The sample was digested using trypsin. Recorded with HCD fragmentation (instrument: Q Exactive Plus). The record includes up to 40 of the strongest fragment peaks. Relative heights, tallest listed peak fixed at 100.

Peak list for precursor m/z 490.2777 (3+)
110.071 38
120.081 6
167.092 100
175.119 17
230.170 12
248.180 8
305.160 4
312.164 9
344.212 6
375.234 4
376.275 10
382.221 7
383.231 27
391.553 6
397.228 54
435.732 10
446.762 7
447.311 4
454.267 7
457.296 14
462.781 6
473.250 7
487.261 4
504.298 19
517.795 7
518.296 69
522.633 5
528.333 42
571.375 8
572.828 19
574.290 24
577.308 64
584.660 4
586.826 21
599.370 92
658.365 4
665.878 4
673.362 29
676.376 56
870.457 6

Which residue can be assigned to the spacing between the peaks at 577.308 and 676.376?
Subtraction gives 99.068, which matches the residue mass of valine (V) (99.068).

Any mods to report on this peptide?
Yes, report a TMT 6/10/11-plex tag on the N-terminus and carbamidomethylation on H5.

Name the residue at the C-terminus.
Residue: arginine (R).

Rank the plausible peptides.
{"(+229.16)-NLAAH(+57.02)VSPAFR": "very likely, 90%"}

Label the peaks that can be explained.
599.370 [b4]; 577.308 [y5]; 676.376 [y6]; 397.228 [b5^2]; 528.333 [b3]; 110.071 [Imm-H]; 175.119 [y1]; 457.296 [b2]; 230.170 [intact tag]; 435.732 [y7^2]; 571.375 [a4]; 473.250 [y4-17]; 446.762 [b6^2]; 344.212 [b1]; 870.457 [y7]; 120.081 [Imm-F]; 658.365 [y6-18]; 305.160 [y2-17]